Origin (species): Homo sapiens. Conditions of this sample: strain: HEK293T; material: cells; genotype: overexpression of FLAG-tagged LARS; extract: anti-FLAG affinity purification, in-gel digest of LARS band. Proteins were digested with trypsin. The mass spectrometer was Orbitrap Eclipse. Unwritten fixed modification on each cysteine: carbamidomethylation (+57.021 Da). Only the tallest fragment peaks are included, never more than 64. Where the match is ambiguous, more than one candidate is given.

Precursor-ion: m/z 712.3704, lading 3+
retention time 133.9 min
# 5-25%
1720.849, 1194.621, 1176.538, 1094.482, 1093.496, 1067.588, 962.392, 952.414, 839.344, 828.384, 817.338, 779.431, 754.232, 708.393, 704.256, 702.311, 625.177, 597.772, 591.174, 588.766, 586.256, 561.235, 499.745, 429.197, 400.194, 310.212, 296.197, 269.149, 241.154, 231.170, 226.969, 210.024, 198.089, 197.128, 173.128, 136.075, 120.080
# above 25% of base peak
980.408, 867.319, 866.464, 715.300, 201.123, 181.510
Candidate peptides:
1. (+26.02)-ELMGEEILGASLSAPLTSYK - 40%
Fragment annotation:
| m/z | ion |
|---|---|
| 136.075 | immonium Y |
| 241.154 | a2 |
| 269.149 | b2 |
| 400.194 | b3 |
| 429.197 | internal GEEI |
| 586.256 | b5 |
| 708.393 | y6 |
| 715.300 | b6 |
| 779.431 | y7 |
| 828.384 | b7 |
| 866.464 | y8 |